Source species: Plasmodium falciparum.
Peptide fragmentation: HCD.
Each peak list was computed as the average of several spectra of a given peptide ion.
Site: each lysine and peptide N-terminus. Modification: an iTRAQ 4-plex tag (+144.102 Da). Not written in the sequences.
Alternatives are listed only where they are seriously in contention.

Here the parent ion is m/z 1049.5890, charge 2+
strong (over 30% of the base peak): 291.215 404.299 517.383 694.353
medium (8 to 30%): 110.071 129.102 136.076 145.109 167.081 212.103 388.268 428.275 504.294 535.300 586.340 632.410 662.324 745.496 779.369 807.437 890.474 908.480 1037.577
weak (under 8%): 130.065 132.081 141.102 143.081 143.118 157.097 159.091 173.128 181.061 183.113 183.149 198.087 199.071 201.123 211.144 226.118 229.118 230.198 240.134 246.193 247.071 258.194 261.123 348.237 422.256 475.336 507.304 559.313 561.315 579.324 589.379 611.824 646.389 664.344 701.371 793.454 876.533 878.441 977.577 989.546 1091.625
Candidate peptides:
#1 LYTGDITVNTMLDILK - 99%
Modified residues: only the fixed ones; Formula: C89[13C]6H160N20[15N]2O28S; Theoretical neutral mass: 2097.1635 Da; Intensity explained: 67%
Fragment matches: imm. Y 136.08 | whole tag 145.11 | internal-TV-CO 173.13 | internal-TV-H2O 183.11 | internal-TV 201.12 | internal-DI 229.12 | a1 230.20 | b1 258.19 | y1 291.22 | y2 404.30 | b3-H2O 504.29 | y3 517.38 | b4-H2O 561.32 | b4 579.32 | y4 632.41 | b5 694.35 | y5 745.50 | b6 807.44 | y6 876.53 | b7-H2O 890.47 | b7 908.48 | y7 977.58 | b8-H2O 989.55 | y8 1091.63